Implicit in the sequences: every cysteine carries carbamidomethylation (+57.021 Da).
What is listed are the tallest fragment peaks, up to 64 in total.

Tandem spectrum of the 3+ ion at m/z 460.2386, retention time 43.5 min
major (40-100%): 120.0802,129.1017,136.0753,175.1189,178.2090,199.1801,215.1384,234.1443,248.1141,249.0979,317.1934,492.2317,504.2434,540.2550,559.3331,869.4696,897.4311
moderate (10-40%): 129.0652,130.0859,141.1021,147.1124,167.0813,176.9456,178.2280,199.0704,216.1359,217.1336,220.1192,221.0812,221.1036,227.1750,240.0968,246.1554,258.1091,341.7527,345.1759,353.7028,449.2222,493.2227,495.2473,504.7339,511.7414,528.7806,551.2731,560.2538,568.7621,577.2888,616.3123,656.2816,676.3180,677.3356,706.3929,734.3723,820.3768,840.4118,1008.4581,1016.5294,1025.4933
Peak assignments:
175.1189	y1 +R
246.1554	y2 +A
317.1934	y3 +A
559.3331	y4 +K[+114.0429]
706.3929	y5 +F
353.7028	y5++
869.4696	y6 +Y
1016.5294	y7 +F
820.3768	b6
248.1141	b2-H2O
249.0979	b2-NH3
492.2317	b4-H2O
493.2227	b4-NH3
656.2816	b5-NH3
120.0802	imm(F)
136.0753	imm(Y)
Top candidate: QHPFYFK[+114.0429]AAR, 99%
Formula: C65H91N19O15 | Precursor mass error: -0.2 ppm | Intensity explained: 36% | Bond coverage: 7 of 9 | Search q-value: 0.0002 | Protein: N-alpha-acetyltransferase 15, NatA auxiliary subunit (NAA15, Q9BXJ9)

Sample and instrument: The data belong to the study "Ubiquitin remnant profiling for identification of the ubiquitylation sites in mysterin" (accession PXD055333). Taxon: Homo sapiens. The sample: strain: HEK293T; material: cells; genotype: mysterin RING finger and ATPase mutant (H4014N/K2426A/K2775A) overexpression; extract: K-ε-GG ubiquitin remnant peptide enrichment. The sample was digested using trypsin. Instrument used: Orbitrap Fusion Lumos. Fragmentation used: HCD.